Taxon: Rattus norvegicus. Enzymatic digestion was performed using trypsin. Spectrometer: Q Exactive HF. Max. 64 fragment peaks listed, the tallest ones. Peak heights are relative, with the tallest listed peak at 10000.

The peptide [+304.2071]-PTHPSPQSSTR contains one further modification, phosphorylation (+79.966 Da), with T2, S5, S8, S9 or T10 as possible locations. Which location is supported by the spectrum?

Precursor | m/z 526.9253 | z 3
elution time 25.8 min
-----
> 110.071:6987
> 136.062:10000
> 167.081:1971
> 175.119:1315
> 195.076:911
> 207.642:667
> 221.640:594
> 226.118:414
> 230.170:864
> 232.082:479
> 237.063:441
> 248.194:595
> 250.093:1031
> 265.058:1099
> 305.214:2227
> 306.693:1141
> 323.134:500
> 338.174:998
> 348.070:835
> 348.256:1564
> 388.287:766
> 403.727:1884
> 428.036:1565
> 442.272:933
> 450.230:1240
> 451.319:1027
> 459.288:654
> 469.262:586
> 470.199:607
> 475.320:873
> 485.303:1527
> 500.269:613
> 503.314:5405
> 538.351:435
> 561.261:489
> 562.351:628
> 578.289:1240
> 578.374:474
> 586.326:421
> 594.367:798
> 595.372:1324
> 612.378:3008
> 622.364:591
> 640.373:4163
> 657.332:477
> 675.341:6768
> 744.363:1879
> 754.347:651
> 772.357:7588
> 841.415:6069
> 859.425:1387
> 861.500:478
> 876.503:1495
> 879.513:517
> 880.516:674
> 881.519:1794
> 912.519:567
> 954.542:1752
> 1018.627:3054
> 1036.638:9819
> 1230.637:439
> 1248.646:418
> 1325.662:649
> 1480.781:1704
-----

So it is S5: [+304.2071]-PTHPS[+79.9663]PQSSTR. The assignment to S5 agrees with y_8^2 at 470.199, b_2 at 503.314 and b_3 at 640.373, while the assignment to T2 does not. ion(s): y_4 at 450.230, y_5 at 578.289 and y_6 at 675.341 | fits: S5 | does not fit: S8. y_4 at 450.230, y_5 at 578.289 and y_6 at 675.341 can be matched with the modification on S5, but not with it on S9.

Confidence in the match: 99%
Interpreted peaks:
* 175.12 = y_1 +R
* 450.23 = y_4 +SST
* 578.29 = y_5 +Q
* 675.34 = y_6 +P
* 338.17 = y_6^2
* 470.20 = y_8^2 +PS[+79.9663]
* 503.31 = b_2 +[+304.2071]-PT
* 640.37 = b_3 +H
* 561.26 = y_5-17
* 657.33 = y_6-18
* 744.36 = y_7-98
* 841.42 = y_8-98
* 485.30 = b_2-18
* 622.36 = b_3-18
* 403.73 = b_5-98^2
* 475.32 = a_2
* 612.38 = a_3
* 110.07 = H immonium
* 305.21 = tag ion